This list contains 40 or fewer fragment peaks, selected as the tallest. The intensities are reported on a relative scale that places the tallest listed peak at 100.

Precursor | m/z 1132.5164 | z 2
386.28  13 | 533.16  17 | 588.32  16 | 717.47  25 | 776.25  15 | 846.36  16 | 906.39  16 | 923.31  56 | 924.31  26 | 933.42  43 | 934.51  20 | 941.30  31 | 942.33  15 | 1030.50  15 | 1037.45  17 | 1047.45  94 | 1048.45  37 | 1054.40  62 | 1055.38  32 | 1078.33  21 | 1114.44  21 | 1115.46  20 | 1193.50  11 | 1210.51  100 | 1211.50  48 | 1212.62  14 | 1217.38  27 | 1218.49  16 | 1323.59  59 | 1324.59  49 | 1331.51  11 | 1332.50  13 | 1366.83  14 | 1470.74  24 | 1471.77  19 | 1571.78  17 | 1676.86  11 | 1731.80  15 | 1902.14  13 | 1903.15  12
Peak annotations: b3 386.28, b4 533.16, y6 588.32, y7 717.47, b6-H2O 776.25, y8 846.36, b7-H2O 923.31, y9 933.42, y9 iso1 934.51, b7 941.30, b7 iso1 942.33, y10-NH3 1030.50, b8-NH3 1037.45, y10 1047.45, y10 iso1 1048.45, b8 1054.40, b8 iso1 1055.38, y11-NH3 1193.50, y11 1210.51, y11 iso1 1211.50, b9 1217.38, b9 iso1 1218.49, y12 1323.59, y12 iso1 1324.59, b10 1331.51, y13 1470.74, y13 iso1 1471.77, y14 1571.78, y15 1731.80
Best match: [Carbamidomethyl]-VNDFC[Carbamidomethyl]TFLYNSEEGSVLGR (weak) or VND[Carbamidomethyl]FC[Carbamidomethyl]TFLYNSEEGSVLGR (very weak)
Positional isomers that this scan does not fully resolve.
Measured neutral mass: 2263.018 Da

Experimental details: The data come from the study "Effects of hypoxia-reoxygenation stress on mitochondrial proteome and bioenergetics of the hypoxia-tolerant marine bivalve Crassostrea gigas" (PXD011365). Organism: Magallana gigas. Recorded for this sample: material: gill mitochondria; extract: phosphoprotein-enriched mitochondrial proteins. The protein sample was treated with trypsin for digestion. Fragmentation | CID. Fragment masses are of low resolution, good to about 0.5 m/z.